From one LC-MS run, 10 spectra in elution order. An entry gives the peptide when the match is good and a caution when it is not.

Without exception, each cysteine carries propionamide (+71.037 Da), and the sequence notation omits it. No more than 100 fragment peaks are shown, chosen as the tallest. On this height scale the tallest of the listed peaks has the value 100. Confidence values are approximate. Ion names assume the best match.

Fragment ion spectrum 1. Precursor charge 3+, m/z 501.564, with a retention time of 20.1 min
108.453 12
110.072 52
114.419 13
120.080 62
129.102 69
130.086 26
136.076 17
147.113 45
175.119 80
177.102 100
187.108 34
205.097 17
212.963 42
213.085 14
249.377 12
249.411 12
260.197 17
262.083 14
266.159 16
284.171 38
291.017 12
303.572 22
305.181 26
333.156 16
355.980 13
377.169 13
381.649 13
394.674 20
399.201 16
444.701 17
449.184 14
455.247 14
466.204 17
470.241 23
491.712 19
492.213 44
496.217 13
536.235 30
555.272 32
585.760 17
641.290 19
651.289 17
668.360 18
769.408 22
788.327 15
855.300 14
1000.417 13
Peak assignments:
177.102  a2
129.102  y1-H2O
120.080  Imm-F
110.072  Imm-H
147.113  y1
284.171  y2
536.235  y9(2+)
130.086  y1-NH3
394.674  y6(2+)
491.712  y8-H2O(2+)
641.290  y11-NH3(2+)
651.289  y5
205.097  b2
585.760  y10(2+)
333.156  b3
266.159  y2-H2O
399.201  y3
213.085  int. PD
1000.417  y8
496.217  y4-H2O
Rank 1: GFQVAPDHHN[Deamidated]DHK, very likely, 95%
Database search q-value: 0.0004 | Protein's organism: Bos taurus

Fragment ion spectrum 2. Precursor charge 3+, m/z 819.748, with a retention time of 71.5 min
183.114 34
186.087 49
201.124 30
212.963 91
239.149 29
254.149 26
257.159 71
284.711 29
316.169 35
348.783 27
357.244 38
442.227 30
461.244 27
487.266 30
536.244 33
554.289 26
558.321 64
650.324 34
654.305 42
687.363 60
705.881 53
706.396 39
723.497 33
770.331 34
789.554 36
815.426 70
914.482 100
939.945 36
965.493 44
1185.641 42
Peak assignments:
914.482  y9
815.426  y8
558.321  y6
687.363  y7
186.087  b3
1185.641  y12
357.244  y3
254.149  int. GVP
Rank 1: GAGVPAFYTSTGYGTLVQEGGSPIK, very likely, 90%
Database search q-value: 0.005 | Protein's organism: Bos taurus

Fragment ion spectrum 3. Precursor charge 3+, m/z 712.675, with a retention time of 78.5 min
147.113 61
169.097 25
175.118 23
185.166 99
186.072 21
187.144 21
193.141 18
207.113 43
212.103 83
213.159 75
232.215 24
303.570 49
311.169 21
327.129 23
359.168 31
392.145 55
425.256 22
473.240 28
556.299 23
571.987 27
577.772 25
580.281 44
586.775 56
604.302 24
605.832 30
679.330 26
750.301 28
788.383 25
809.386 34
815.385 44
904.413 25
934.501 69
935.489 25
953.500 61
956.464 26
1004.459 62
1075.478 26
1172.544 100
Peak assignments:
1172.544  y10
185.166  a2
212.103  int. PN
213.159  b2
1004.459  y8
147.113  y1
586.775  y10(2+)
392.145  int. FED
815.385  b7
359.168  int. PNF
473.240  y3
1075.478  y9
577.772  y10-H2O(2+)
788.383  y6
169.097  int. PA
604.302  b5
327.129  int. DPN
Rank 1: VLFEDPNFPATDDSLYYK selected as M+2, near certain, 99%
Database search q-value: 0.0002 | Protein's organism: Bos taurus

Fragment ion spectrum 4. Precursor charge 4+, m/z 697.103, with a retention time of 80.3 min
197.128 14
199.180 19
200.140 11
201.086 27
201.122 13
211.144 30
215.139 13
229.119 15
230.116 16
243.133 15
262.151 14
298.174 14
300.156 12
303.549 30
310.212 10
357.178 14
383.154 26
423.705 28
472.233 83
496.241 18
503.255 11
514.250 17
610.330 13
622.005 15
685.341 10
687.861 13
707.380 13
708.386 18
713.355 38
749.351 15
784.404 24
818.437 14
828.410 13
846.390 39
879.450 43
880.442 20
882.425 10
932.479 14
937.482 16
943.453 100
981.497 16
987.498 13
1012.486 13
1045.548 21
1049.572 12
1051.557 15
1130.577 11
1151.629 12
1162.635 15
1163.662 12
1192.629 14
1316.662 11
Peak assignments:
943.453  y9
472.233  y9(2+)
879.450  y9-CH4SO
846.390  y8
423.705  y8(2+)
201.086  b2
383.154  b4-H2O
496.241  b5-H2O
514.250  b5
749.351  y7
298.174  int. SPI
1012.486  b10-H2O
310.212  int. PIV
Rank 1: EAEALLQSMGLTAESPIVPPPM[Oxidation]SPSSK selected as M+2, toss-up, 55%

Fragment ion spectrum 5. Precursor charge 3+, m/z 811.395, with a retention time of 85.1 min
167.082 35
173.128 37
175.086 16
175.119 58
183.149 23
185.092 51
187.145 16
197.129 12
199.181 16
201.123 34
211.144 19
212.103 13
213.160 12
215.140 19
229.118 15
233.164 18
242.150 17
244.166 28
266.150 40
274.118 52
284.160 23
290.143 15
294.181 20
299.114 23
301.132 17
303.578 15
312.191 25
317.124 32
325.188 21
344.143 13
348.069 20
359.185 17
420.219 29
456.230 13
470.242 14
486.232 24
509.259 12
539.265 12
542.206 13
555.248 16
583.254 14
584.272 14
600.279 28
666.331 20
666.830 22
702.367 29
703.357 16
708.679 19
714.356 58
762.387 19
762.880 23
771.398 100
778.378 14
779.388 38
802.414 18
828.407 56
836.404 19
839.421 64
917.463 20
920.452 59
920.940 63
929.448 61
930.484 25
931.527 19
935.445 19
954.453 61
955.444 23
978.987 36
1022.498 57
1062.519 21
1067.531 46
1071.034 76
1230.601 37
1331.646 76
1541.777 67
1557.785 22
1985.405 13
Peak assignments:
771.398  y12(2+)
1331.646  y10
1071.034  y17(2+)
1541.777  y12
839.421  y6
920.940  y14-NH3(2+)
954.453  y7
929.448  y14(2+)
920.452  y14-H2O(2+)
175.119  y1
714.356  y11-NH3(2+)
1022.498  y16(2+)
828.407  y13(2+)
274.118  b3-H2O
185.092  int. PS
1067.531  y8
266.150  int. PSV-H2O
1230.601  y9
978.987  y15(2+)
167.082  int. PS-H2O
201.123  int. LD-CO
317.124  int. W[Oxidation]N
702.367  y5
420.219  y6(2+)
600.279  int. PSVW[Oxidation]N
312.191  int. PIT
486.232  int. PSVW[Oxidation]
284.160  int. PSV
183.149  int. PI-CO
762.880  y12-NH3(2+)
666.830  y10(2+)+i
325.188  int. NPI
1062.519  y17-NH3(2+)
294.181  int. PIT-H2O
666.331  y10(2+)
211.144  int. PI
215.140  int. IT
762.387  y12-H2O(2+)
187.145  int. IT-CO
229.118  int. LD
212.103  int. NP
197.129  int. IT-H2O
Rank 1: GSFPSVW[Oxidation]NPITYLDHNNLWR, likely, 70%

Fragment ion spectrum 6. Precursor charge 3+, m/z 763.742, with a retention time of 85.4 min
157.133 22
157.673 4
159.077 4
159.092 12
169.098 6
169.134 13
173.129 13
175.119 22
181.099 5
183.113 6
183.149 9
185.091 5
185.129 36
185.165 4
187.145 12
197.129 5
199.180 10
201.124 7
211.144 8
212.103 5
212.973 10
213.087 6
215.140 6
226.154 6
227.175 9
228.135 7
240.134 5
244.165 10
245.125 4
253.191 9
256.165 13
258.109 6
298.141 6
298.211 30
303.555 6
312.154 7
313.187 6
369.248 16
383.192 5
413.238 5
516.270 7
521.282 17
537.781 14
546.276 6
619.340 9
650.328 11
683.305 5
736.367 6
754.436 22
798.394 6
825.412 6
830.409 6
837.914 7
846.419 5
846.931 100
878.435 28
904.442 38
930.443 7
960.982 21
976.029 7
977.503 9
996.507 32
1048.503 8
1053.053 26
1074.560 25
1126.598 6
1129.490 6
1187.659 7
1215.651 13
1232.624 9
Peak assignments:
846.931  y15(2+)
904.442  y16(2+)
185.129  b2
996.507  y18(2+)
298.211  b3
878.435  y7
1053.053  y19(2+)
1074.560  y9
157.133  a2
175.119  y1
960.982  y17(2+)
521.282  y4
369.248  b4
537.781  y9(2+)
169.134  int. PV-CO
256.165  int. ALA
1215.651  b12
650.328  y5
199.180  int. LL-CO
977.503  y8
183.149  int. PL-CO
1232.624  y11
227.175  int. LL
211.144  int. PL
312.154  int. PVD
1187.659  a12
1126.598  b11-H2O
213.087  int. DP
169.098  int. AP
197.129  int. PV
413.238  int. LAID
185.091  int. DP-CO
383.192  int. APVD
159.077  int. SA
Rank 1: LALAIDPLLDSAPVDLEAFQR + a sodium ion in place of a proton (+21.982 Da) (site open), very likely, 90%
Protein's organism: Bos taurus

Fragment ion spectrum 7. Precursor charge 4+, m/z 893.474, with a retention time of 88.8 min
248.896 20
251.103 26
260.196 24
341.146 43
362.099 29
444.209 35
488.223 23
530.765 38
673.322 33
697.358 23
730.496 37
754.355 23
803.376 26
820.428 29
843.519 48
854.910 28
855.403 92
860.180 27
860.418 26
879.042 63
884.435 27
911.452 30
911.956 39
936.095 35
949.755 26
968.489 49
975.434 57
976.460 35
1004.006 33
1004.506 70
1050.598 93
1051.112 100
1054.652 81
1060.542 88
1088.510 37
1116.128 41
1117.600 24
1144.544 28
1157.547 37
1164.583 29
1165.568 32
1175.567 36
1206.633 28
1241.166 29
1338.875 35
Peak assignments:
1050.598  y19(2+)
1054.652  y9
879.042  y16(2+)
975.434  b9
843.519  y15(2+)
341.146  b4
1116.128  y20(2+)
1088.510  b10
1157.547  b11-H2O
730.496  y6
1175.567  b11
1338.875  y12
362.099  int. MDD
1241.166  y22(2+)
1144.544  b21(2+)
251.103  int. SY
260.196  y2
488.223  b9(2+)
697.358  b7
Rank 1: DPGADKIDYISYMDDLASFIGVKPNIPLLFIK selected as M+2, very likely, 90%
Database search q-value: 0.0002 | Protein's organism: Bos taurus

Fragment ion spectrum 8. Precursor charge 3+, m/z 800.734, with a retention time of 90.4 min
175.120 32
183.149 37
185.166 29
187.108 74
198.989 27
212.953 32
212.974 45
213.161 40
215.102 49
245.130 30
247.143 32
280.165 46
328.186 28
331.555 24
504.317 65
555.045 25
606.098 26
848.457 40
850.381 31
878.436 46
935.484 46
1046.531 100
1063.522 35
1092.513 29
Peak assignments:
1046.531  y9-NH3
187.108  a2
504.317  y4
215.102  b2
935.484  y8
213.161  int. VL
848.457  y7
1063.522  y9
245.130  int. LM
185.166  int. VL-CO
1092.513  b9
328.186  b3
Rank 1: DVLFM[Oxidation]DLIELMQSSEQPFIK selected as M+1, likely, 70%; alternatively DVLFMDLIELM[Oxidation]QSSEQPFIK selected as M+1, long shot, 20%
Protein's organism: Bos taurus

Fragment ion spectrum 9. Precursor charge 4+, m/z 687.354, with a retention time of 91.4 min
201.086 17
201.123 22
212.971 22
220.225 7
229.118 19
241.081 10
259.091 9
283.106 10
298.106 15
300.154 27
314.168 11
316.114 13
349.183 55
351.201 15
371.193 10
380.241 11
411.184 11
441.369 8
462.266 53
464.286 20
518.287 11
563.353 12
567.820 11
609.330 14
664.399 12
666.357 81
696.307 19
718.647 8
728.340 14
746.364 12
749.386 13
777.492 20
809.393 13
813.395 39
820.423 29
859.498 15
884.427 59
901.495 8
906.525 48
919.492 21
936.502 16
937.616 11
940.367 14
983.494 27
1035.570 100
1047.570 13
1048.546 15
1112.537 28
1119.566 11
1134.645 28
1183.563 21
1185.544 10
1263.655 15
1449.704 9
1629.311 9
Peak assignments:
1035.570  b10
666.357  y6
884.427  y8
349.183  y3
462.266  y4
906.525  b9
813.395  y7
820.423  y8-CH4SO
1112.537  y10
1134.645  b11
300.154  int. GEL
983.494  y9
201.123  int. LS
1183.563  y11
919.492  y9-CH4SO
777.492  b8
464.286  int. PGPVL
229.118  int. EV
201.086  int. AE
1048.546  y10-CH4SO
351.201  b4
609.330  y5
316.114  int. EGE
563.353  b6
664.399  b7
314.168  int. ELA
241.081  int. EE-H2O
371.193  int. GELA
259.091  int. EE
Rank 1: VPGPVLTLEEVEGELAEVAM[Oxidation]GFLSSR selected as M+1, near certain, 98%
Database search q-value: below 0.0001 | Protein's organism: Bos taurus

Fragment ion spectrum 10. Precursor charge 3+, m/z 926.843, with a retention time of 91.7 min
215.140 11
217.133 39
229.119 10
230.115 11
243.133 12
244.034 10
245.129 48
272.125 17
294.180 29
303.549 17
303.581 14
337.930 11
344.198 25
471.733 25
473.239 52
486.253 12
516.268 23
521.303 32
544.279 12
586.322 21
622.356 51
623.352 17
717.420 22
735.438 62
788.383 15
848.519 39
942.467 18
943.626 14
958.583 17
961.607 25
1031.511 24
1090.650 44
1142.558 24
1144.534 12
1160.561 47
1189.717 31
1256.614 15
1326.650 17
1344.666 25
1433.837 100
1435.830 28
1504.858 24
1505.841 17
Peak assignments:
1433.837  y12
735.438  y6
473.239  int. PFVE
622.356  y5
245.129  int. PF
1160.561  b12
1090.650  y9
217.133  int. PF-CO
848.519  y7
521.303  y4
1189.717  y10
294.180  y2
344.198  int. PFV
1344.666  b14
961.607  y8
1031.511  b11
1142.558  b12-H2O
1504.858  y13
717.420  y12(2+)
586.322  int. PFVEI
942.467  b10-H2O
1326.650  b14-H2O
272.125  int. AAE
1256.614  b13-NH3
788.383  b8
243.133  int. EI
215.140  int. TL
229.119  int. VE
Rank 1: GPNSATLFTAAEIAPFVEILLTNLFK selected as M+1, near certain, 99%
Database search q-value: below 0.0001 | Protein's organism: Bos taurus

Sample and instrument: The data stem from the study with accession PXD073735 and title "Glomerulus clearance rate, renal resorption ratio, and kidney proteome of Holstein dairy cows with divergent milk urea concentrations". The specimen is from Bos taurus. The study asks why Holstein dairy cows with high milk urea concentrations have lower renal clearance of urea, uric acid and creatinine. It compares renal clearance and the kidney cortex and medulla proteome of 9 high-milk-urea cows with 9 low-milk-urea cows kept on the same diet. Conditions of this sample: strain: German Holstein; material: kidney cortex and medulla; medium: total mixed ration, 15% crude protein. The peptides result from digestion with trypsin. Data acquired on Q Exactive HF.